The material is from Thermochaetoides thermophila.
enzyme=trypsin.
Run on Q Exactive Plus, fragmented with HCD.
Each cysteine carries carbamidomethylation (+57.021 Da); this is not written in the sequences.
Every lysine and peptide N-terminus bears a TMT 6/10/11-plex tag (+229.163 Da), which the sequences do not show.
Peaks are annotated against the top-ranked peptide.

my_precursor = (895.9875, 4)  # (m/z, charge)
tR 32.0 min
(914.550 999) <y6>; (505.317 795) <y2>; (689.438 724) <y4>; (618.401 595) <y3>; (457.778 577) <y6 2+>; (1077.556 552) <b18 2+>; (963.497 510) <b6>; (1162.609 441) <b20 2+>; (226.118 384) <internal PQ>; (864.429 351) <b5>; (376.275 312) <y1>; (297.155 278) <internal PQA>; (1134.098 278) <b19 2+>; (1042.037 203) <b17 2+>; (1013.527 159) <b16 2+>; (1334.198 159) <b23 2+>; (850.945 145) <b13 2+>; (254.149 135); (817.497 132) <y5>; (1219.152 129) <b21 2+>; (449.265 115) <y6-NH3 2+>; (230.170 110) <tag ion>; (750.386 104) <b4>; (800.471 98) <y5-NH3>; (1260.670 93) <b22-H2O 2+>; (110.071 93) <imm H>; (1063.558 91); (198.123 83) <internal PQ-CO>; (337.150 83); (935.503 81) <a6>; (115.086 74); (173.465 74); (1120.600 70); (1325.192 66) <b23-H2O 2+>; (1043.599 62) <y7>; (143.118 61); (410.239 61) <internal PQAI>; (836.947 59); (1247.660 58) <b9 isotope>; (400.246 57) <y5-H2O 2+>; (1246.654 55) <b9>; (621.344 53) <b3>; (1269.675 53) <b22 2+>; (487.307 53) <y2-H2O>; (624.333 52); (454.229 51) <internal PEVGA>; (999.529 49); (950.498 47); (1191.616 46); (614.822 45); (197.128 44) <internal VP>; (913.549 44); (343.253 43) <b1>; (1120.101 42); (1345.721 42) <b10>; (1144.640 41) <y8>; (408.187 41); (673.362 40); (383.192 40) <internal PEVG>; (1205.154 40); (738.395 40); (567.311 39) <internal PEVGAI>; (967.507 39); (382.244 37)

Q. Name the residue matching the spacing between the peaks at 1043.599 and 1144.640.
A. The residue matching the gap of 101.041 is threonine (T), residue mass 101.048.

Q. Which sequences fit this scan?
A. LDYENVPSVVFAHPEVGAIGLTEPQAIEK - secure, 99%

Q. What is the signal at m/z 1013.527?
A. Identity of m/z 1013.527: b16 2+ - the first 16 residues (LDYENVPSVVFAHPEV), charge 2+.

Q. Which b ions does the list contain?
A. b1, b3, b4, b5, b6, b9, b10, b13, b16, b17, b18, b19, b20, b21, b22 and b23.